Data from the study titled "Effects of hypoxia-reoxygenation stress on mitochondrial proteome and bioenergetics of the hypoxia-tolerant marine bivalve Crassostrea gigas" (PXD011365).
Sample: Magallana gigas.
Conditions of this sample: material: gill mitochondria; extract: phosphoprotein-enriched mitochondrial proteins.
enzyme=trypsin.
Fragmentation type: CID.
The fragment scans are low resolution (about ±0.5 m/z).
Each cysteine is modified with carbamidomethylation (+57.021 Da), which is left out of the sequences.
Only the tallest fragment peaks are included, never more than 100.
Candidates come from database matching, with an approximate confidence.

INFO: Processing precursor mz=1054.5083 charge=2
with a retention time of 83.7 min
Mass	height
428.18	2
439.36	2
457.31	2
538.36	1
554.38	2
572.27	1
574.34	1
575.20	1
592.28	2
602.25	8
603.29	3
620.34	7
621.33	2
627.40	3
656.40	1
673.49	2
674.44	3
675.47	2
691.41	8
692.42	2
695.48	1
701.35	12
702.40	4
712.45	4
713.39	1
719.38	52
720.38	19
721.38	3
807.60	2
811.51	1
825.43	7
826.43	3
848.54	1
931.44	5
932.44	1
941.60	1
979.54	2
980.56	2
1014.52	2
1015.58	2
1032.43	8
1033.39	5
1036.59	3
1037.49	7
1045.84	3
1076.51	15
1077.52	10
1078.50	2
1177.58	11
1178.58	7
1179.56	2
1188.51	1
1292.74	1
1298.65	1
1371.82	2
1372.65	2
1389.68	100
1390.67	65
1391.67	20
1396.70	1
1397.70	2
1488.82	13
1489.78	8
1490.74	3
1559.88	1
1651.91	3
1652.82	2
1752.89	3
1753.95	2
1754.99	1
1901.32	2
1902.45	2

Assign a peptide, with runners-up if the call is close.
AHFTYVPDTPPAVYGDTTR (firm, 99%)

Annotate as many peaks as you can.
b_5-H2O	602.25
b_5	620.34
b_5 M+1	621.33
a_6	691.41
b_6-H2O	701.35
b_6-H2O M+1	702.40
y_6	712.45
y_6 M+1	713.39
b_6	719.38
b_6 M+1	720.38
b_8	931.44
b_8 M+1	932.44
b_9-H2O	1014.52
b_9	1032.43
b_9 M+1	1033.39
y_10	1076.51
y_10 M+1	1077.52
y_11	1177.58
y_11 M+1	1178.58
y_13	1389.68
y_13 M+1	1390.67
b_13	1396.70
y_14	1488.82
y_14 M+1	1489.78
y_15	1651.91
y_15 M+1	1652.82
y_16	1752.89
y_16 M+1	1753.95

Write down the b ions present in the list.
b5, b6, b8, b9 and b13.

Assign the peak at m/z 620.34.
m/z 620.34 is b_5: the first 5 residues (AHFTY), charge 1+.

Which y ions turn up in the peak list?
y6, y10, y11, y13, y14, y15 and y16.